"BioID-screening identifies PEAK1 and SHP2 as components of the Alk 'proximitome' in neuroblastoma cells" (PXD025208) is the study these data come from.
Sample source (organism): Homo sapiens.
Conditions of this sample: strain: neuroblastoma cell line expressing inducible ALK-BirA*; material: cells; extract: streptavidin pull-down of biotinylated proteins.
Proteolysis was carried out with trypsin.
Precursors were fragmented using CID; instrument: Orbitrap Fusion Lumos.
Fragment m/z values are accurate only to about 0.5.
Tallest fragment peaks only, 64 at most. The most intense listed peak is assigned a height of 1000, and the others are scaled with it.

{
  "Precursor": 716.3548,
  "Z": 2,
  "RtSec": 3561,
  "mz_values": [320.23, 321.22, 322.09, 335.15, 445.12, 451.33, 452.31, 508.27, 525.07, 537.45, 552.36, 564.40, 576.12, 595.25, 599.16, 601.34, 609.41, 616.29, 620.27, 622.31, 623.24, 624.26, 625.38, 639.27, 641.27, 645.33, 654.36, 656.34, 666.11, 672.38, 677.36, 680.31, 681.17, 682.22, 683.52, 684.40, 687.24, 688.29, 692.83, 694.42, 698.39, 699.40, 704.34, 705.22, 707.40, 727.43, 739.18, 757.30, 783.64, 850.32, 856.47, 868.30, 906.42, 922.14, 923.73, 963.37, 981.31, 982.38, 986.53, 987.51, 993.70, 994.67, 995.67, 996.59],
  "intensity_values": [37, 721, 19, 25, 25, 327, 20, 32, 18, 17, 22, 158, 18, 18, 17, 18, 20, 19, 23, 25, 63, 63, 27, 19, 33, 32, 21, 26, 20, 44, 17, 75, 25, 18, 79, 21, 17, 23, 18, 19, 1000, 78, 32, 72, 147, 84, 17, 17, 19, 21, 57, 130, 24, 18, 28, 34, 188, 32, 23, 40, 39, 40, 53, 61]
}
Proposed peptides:
#1 DEAEMEYLK(tmtpro) (confident, 99%)
Monoisotopic mass: 1430.6924 Da
Precursor mass error: +1.9 ppm
Bonds covered: 5 of 8
Protein match: Merlin (NF2, P35240)
Order not fixed by the main ion series: D1-E4
Assigned peaks:
ion	m/z
y1+	451.33
b8+	981.31
y2+	564.40
prec-H2O++	707.40
b7+	868.30
y3+	727.43
b6+	705.22
y4+	856.47
y5+	987.51
b8-H2O+	963.37
b8+ isotope	982.38
b4+	445.12
b7-H2O+	850.32
y1+ isotope	452.31